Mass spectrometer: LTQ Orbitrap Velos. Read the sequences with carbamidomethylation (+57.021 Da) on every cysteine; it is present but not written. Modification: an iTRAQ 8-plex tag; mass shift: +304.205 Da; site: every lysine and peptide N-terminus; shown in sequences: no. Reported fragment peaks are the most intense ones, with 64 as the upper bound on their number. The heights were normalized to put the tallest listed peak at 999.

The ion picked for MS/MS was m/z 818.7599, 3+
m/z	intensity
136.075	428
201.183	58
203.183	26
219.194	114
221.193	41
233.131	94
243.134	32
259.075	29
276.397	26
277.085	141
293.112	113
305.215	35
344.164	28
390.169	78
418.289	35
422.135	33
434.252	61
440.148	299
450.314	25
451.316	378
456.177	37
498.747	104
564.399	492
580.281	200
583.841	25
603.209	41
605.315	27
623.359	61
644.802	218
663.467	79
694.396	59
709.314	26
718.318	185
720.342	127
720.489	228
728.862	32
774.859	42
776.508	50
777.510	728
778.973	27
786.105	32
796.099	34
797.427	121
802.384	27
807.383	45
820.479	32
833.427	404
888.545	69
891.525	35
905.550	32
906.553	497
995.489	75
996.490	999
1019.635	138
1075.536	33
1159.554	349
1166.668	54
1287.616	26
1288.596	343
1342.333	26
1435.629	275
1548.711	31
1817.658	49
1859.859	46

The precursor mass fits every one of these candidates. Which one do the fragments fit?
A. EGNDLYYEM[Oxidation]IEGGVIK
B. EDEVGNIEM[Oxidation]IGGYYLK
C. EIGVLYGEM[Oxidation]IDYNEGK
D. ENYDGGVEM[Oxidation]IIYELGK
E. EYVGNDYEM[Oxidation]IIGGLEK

EGNDLYYEM[Oxidation]IEGGVIK, candidate A. Compare the matched b and y ions: 18 for A, 3 for B, 2 for C, 2 for D and 2 for E.

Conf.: 99%
Annotated peaks:
- 136.08: imm. Y
- 243.13: internal-IE
- 259.08: internal-EM[Oxidation]-H2O
- 277.09: internal-EM[Oxidation]
- 293.11: internal-YE
- 305.22: intact tag
- 390.17: internal-EM[Oxidation]I
- 422.14: internal-YEM[Oxidation]-H2O
- 434.25: b1
- 440.15: internal-YEM[Oxidation]
- 451.32: y1
- 456.18: internal-YYE
- 564.40: y2
- 583.84: y8++
- 603.21: internal-YYEM[Oxidation]
- 605.32: b3
- 663.47: y3
- 720.34: b4
- 720.49: y4
- 777.51: y5
- 797.43: p-CH4SO+++
- 833.43: b5
- 888.55: y6-H2O
- 906.55: y6
- 996.49: b6
- 1019.64: y7
- 1159.55: b7
- 1166.67: y8
- 1288.60: b8
- 1435.63: b9
- 1548.71: b10